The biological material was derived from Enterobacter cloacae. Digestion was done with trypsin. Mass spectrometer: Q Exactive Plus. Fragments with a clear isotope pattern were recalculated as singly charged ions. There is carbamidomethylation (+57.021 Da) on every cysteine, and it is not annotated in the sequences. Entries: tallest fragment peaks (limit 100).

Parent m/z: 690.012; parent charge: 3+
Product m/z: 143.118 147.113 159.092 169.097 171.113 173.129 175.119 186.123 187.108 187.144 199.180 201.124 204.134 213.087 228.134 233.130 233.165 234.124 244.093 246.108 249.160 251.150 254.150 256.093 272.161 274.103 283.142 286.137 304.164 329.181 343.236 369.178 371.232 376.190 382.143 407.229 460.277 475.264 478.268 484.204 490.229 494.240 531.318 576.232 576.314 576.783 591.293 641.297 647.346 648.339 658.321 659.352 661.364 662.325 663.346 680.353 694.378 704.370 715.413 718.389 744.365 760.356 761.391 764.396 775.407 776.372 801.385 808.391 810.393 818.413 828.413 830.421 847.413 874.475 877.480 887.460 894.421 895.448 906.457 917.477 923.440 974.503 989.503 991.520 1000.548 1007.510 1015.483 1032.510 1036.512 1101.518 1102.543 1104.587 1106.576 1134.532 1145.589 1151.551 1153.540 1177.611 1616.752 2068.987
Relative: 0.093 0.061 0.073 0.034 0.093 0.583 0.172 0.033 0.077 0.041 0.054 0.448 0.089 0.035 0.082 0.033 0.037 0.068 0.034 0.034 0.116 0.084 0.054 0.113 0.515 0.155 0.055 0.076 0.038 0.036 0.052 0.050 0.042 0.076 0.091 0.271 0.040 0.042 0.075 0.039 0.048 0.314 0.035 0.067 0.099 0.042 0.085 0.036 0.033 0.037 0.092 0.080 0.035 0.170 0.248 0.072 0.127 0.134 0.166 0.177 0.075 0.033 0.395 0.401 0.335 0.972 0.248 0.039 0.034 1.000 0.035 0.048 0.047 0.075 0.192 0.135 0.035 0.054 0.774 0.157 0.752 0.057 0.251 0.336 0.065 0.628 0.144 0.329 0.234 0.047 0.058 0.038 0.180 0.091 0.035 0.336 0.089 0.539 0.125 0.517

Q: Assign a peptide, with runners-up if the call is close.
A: LHGGEPANFLDVGGGATK(+43.01)ER
Confidence: probable, 90%

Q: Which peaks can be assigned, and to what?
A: {"175.119": "y1", "244.093": "internal GGE", "251.150": "b2", "283.142": "internal PAN", "304.164": "y2", "376.190": "internal FLD", "475.264": "y3", "490.229": "internal NFLD", "494.240": "b5", "576.314": "y4", "591.293": "b6", "647.346": "y5", "658.321": "internal PANFLD", "662.325": "b7", "704.370": "y6", "744.365": "y7-NH3", "761.391": "y7", "776.372": "b8", "801.385": "y8-NH3", "818.413": "y8", "895.448": "a9", "917.477": "y9", "923.440": "b9", "1015.483": "y10-NH3", "1032.510": "y10", "1036.512": "b10", "1134.532": "b11-NH3", "1145.589": "y11", "1151.551": "b11"}